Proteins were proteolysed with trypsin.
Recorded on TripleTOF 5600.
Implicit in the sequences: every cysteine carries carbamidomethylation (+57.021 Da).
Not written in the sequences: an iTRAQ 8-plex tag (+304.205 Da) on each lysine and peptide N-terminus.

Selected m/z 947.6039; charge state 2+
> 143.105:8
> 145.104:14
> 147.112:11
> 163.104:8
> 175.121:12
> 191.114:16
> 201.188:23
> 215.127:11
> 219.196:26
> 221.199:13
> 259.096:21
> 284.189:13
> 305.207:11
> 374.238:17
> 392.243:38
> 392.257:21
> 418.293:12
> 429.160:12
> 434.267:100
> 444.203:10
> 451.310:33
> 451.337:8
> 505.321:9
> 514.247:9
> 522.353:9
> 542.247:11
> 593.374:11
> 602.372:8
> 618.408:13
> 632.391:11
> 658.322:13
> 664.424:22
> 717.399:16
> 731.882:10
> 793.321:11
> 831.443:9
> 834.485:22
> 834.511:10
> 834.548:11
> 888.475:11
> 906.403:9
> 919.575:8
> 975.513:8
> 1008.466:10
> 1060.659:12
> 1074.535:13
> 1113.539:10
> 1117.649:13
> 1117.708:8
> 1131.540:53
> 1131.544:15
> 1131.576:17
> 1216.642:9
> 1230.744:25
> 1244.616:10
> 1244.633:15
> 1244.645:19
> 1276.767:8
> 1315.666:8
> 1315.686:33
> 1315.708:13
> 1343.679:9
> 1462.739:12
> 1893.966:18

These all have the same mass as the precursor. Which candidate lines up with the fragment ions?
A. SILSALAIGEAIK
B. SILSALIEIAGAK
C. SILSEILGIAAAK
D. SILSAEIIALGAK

C = SILSEILGIAAAK. The b and y ions that match come to 5 for A, 6 for B, 11 for C and 6 for D.

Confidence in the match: 99%
Assignments:
* 451.310 = y_1
* 522.353 = y_2
* 664.424 = y_4
* 834.548 = y_6
* 1276.767 = y_10
* 392.243 = b_1
* 505.321 = b_2
* 618.408 = b_3
* 834.485 = b_5
* 1060.659 = b_7
* 1117.649 = b_8
* 1230.744 = b_9
* 305.207 = tag ion